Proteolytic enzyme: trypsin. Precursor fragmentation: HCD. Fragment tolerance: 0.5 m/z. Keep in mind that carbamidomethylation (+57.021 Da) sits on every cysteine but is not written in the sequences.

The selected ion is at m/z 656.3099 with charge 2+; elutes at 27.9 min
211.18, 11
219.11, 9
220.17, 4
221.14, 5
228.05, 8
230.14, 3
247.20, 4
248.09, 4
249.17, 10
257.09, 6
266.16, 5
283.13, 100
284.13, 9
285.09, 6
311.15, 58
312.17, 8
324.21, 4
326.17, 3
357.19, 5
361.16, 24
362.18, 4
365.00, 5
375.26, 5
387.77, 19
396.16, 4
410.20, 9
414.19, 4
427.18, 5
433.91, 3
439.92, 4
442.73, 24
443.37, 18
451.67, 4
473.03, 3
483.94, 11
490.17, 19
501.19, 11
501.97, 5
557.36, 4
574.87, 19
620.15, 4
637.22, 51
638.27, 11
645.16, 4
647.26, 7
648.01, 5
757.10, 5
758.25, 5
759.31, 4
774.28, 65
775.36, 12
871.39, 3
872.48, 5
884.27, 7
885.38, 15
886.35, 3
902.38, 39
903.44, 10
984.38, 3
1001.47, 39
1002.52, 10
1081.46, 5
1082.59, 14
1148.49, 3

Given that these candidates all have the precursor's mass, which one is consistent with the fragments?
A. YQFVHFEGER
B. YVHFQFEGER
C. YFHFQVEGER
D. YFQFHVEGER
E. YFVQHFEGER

E; YFVQHFEGER. b and y ion matches: 7 for A, 5 for B, 8 for C, 8 for D and 13 for E.

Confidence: 99%
Assignments:
  283.13 a2
  774.28 y6
  311.15 b2
  637.22 y5
  1001.47 y8
  902.38 y7
  361.16 y3
  442.73 y7-H2O 2+
  387.77 y6 2+
  490.17 y4
  574.87 y9 2+
  885.38 y7-NH3
  775.36 y6 13C
  638.27 y5 13C
  501.19 y8 2+
  903.44 y7 13C
  1002.52 y8 13C
  410.20 b3
  362.18 y3 13C
  620.15 y5-NH3
  451.67 y7 2+
  1148.49 y9
  984.38 y8-NH3
  886.35 y7-NH3 13C